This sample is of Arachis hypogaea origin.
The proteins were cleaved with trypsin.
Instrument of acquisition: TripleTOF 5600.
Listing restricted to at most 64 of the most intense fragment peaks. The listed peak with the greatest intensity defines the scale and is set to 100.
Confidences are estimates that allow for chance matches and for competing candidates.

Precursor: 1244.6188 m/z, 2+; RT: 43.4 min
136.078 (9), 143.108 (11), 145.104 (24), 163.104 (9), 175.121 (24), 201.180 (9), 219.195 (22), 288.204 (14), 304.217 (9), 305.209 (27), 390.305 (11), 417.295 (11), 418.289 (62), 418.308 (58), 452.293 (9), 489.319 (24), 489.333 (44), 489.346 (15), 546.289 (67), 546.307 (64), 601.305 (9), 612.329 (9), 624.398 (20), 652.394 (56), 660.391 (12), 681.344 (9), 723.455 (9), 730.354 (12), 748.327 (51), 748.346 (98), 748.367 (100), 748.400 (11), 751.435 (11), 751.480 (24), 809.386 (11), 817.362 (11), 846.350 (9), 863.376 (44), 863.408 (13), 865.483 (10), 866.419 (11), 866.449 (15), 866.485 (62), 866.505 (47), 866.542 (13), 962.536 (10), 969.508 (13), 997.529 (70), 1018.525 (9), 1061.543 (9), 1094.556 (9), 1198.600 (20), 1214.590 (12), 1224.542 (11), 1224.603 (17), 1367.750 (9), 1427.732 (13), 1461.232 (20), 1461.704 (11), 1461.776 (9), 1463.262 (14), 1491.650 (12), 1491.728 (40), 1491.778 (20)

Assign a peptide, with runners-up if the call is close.
[iTRAQ8plex]-IAYVDMPGIYVVN[Deamidated]SDGSNLR, confident, 98%

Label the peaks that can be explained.
immonium Y 136.078, y1 175.121, y2 288.204, a1 390.305, b1 418.289, b2 489.333, y5 546.307, a3 624.398, b3 652.394, y7-H2O 730.354, y7 748.367, b4 751.480, y8-NH3 846.350, y8 863.376, b5 866.485, b6 997.529, y10 1061.543, y11 1224.603, b10 1427.732, y14 1491.728

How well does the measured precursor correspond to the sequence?
Calculated m/z: 1244.6384; error: -15.7 ppm.

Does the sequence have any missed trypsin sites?
No.